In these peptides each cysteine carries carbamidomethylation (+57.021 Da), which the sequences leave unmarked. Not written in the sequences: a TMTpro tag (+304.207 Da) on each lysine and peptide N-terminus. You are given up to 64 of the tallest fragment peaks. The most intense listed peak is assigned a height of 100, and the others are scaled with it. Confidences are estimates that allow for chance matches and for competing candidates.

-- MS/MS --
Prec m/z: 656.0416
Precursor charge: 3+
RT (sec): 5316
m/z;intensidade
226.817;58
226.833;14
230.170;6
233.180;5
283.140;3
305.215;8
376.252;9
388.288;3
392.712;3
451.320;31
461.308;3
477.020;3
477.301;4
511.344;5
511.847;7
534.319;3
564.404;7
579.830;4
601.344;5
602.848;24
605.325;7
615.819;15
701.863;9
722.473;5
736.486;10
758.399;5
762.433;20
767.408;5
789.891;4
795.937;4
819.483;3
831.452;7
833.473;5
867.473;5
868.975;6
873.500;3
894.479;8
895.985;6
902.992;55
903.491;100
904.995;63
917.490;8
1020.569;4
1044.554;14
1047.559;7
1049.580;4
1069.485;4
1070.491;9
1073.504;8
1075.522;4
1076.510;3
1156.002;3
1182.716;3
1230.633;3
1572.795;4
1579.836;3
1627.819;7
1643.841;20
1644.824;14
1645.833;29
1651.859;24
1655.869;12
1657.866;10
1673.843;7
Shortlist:
1. ATGLDALFDATIK and a sodium ion in place of a proton (+21.982 Da), position not fixed by the fragments - 65%
2. ATGLDALFDATLK with a sodium ion in place of a proton (+21.982 Da) (unlocalised) - 25%
The sequence fits with Ile and with Leu.
Matched peaks for the first candidate:
ion	m/z
cleaved tag	305.215
b(1)	376.252
y(1)	451.320
b(2)	477.301
b(3)	534.319
y(2)	564.404
y(8)++	602.848
y(4)	736.486
b(5)	762.433
y(12)++	795.937
b(6)	833.473
y(5)	873.500
y(6)	1020.569
b(9)	1230.633

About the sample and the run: The peptides come from proteins digested with trypsin. The mass spectrometer used for acquisition was Orbitrap Fusion Lumos.